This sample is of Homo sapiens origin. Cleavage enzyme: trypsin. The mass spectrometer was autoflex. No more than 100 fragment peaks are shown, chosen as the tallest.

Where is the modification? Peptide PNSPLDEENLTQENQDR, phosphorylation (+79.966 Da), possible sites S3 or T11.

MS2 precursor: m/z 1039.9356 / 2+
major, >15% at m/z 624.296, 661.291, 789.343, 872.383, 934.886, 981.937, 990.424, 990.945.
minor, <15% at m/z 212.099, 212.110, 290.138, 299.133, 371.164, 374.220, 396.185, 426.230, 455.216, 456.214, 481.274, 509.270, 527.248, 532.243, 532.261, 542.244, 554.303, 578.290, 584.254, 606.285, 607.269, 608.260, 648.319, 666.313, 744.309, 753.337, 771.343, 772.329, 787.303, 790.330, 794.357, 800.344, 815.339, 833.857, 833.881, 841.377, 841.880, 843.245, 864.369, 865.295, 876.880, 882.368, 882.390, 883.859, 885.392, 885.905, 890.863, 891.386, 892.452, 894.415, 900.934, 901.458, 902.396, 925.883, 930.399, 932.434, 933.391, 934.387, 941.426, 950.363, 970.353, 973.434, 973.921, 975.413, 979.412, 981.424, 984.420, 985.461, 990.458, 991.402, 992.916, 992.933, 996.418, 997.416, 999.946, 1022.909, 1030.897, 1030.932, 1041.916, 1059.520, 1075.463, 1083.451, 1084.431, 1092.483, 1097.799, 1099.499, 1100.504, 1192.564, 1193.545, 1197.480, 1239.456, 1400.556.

The peptide is PNSPLDEENLT[+79.9663]QENQDR; the site is T11. Take b6 at 624.296, y14++ at 890.863 and y7 at 970.353: this evidence fits T11 and not S3.

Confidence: near certain, 99%
Peaks accounted for:
532.243	y4
661.291	y5
789.343	y6
970.353	y7
1083.451	y8
1197.480	y9
890.863	y14++
934.387	y15++
991.402	y16++
212.099	b2
299.133	b3
396.185	b4
509.270	b5
624.296	b6
753.337	b7
882.390	b8
996.418	b9
771.343	y6-H2O
772.329	y6-NH3
872.383	y7-H3PO4
985.461	y8-H3PO4
1099.499	y9-H3PO4
841.880	y14-H3PO4++
882.368	y14-NH3++
885.392	y15-H3PO4++
925.883	y15-NH3++
606.285	b6-H2O
607.269	b6-NH3
864.369	b8-H2O
1092.483	b10-NH3
1400.556	b12-H2O
481.274	a5
990.945	parent-H3PO4++
1030.932	parent-H2O++
584.254	int PLDEE
934.886	y15++ isotope
997.416	b9 isotope